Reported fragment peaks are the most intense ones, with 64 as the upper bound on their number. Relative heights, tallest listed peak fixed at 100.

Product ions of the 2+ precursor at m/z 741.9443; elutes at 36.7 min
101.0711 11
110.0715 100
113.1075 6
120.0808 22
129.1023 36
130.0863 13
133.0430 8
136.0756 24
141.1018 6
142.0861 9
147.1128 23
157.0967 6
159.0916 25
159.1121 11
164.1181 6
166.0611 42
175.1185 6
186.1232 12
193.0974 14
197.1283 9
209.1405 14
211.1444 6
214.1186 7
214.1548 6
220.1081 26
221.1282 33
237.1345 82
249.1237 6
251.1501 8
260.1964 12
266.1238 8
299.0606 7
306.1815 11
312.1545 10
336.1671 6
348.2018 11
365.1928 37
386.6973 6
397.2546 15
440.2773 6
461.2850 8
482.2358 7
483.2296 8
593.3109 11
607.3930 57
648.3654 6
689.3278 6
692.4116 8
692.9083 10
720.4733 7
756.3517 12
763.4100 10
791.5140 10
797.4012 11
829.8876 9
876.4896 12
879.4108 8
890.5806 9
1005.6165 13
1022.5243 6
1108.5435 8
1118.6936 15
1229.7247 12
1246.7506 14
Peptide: VHQLDVAIPLHLK
ID confidence: 99%
Molecular formula: C69H115N19O17
Theoretical neutral mass: 1481.8718 Da
Mass error: +1.5 ppm
Intensity explained: 57%
Protein match: Regulator of nonsense transcripts 2 (UPF2, Q9HAU5)
Location: 1135-1147
Organism: Homo sapiens
Measured neutral mass: 1481.874 Da
Order taken from the database: P9-L10
Annotation: 101.0711: Q immonium, 110.0715: H immonium, 129.1023: y1-H2O, 130.0863: y1-NH3, 147.1128: y1, 209.1405: a2, 211.1444: int IP, 237.1345: b2, 251.1501: int LH, 260.1964: y2, 266.1238: int HQ, 348.2018: int PLH, 365.1928: b3, 397.2546: y3, 461.2850: int IPLH, 607.3930: y5, 692.4116: y12 2+, 692.9083: y12 2+ 13C, 720.4733: y6, 763.4100: b7, 791.5140: y7, 876.4896: b8, 890.5806: y8, 1005.6165: y9, 1118.6936: y10, 1229.7247: y11-NH3, 1246.7506: y11

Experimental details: Source species: Homo sapiens. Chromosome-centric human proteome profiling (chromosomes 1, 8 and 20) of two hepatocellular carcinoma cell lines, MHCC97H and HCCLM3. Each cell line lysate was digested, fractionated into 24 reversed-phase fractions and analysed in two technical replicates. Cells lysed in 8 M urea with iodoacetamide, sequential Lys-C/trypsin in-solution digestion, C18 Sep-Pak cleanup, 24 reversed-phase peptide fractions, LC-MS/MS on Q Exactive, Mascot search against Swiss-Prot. Recorded for this sample: run type: fraction series; strain: MHCC97H; material: cells; health: hepatocellular carcinoma; method: Q Exactive, data-dependent LC-MS/MS. MS2 fragmentation method: HCD.